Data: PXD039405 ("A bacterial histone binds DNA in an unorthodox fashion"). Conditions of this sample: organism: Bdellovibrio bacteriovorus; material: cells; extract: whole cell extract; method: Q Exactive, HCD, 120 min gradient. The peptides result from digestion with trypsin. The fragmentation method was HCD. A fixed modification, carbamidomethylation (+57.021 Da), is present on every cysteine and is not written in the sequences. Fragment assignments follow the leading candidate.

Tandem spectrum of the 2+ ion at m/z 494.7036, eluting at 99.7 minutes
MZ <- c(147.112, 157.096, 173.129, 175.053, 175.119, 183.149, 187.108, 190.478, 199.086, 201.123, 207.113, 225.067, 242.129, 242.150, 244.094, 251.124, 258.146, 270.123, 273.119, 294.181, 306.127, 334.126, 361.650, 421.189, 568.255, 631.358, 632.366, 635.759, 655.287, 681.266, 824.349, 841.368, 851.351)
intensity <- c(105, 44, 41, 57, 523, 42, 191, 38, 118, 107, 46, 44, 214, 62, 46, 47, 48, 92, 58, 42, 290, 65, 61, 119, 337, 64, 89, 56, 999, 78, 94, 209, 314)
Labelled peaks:
m/z 175.12: y1 +R
m/z 421.19: y3 +MD
m/z 568.26: y4 +F
m/z 655.29: y5 +S
m/z 841.37: y6 +W
m/z 334.13: b2 +M(ox)W
m/z 273.12: y2-NH3
m/z 824.35: y6-NH3
m/z 270.12: b2-CH4SO
m/z 306.13: a2
Proposed peptide: M(ox)WSFMDR (0.99)
Monoisotopic mass: 987.3943 Da
Intensity explained: 59%
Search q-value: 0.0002
Taxon: Bdellovibrio bacteriovorus
Precursor neutral mass: 987.393 Da